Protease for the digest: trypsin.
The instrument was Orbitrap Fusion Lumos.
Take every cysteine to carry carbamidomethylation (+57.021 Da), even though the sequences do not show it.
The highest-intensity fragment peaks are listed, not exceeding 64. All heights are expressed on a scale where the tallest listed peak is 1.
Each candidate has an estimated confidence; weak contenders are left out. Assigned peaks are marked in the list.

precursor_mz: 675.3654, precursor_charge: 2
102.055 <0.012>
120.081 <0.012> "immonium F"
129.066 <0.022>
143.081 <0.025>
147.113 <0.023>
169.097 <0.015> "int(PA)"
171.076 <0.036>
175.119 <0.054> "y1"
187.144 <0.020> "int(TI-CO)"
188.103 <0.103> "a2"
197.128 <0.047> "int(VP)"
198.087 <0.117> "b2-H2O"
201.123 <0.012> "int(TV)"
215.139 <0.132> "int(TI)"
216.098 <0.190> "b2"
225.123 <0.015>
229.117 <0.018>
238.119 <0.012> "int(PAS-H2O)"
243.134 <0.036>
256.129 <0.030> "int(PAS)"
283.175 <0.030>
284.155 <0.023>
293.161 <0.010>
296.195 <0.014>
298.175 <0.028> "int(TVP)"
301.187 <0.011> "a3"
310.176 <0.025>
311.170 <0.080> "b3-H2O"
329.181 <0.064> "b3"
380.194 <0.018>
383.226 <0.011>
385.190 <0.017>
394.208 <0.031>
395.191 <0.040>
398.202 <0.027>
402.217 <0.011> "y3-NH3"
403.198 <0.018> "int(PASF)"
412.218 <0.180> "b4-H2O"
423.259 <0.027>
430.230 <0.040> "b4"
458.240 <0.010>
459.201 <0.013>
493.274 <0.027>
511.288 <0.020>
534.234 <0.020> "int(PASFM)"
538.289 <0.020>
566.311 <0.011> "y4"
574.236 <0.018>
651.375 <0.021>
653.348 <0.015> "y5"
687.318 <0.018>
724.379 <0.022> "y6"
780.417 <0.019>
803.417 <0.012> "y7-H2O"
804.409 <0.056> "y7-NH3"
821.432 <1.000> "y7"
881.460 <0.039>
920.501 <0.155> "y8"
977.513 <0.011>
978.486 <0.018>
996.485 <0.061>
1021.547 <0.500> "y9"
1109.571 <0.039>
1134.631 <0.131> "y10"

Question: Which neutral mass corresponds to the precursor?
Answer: Computed: 1348.716 Da. Method: (m/z − 1.00728) × 2.

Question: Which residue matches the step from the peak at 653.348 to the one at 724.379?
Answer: The peaks are 71.031 apart, matching alanine (A) with residue mass 71.037.

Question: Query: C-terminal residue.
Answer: R, that is, arginine.

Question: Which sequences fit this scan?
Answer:
* NTITVPASFMLR (99%)